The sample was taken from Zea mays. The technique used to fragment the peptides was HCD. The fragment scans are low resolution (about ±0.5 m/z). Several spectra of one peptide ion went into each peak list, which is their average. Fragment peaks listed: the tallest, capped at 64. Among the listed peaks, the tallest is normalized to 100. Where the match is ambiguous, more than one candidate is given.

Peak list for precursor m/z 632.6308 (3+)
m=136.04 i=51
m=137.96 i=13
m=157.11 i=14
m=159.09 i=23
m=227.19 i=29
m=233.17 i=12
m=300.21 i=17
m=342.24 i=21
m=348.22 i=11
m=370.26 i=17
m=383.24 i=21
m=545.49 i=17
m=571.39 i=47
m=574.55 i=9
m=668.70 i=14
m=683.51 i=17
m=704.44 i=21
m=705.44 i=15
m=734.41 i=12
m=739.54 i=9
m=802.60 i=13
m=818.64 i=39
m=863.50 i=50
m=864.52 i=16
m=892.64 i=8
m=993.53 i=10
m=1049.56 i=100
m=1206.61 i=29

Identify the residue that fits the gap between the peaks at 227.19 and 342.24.
The step is 115.05; aspartate (D) has residue mass 115.03 and matches it.

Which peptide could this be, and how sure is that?
ILDAFMGVGEYEGMAHR
Confidence in the match: high

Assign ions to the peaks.
136.04 is Y immonium, 227.19 is b2, 342.24 is b3, 383.24 is y3, 571.39 is y5, 668.70 is y12++, 863.50 is y7, 864.52 is y7 isotope, 1049.56 is y9

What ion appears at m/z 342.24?
m/z 342.24 represents b3, namely the first 3 residues (ILD), charge 1+.

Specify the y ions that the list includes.
y3, y5, y7, y9 and y12.

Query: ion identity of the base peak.
m/z 1049.56 = y9; the last 9 residues (GEYEGMAHR), charge 1+.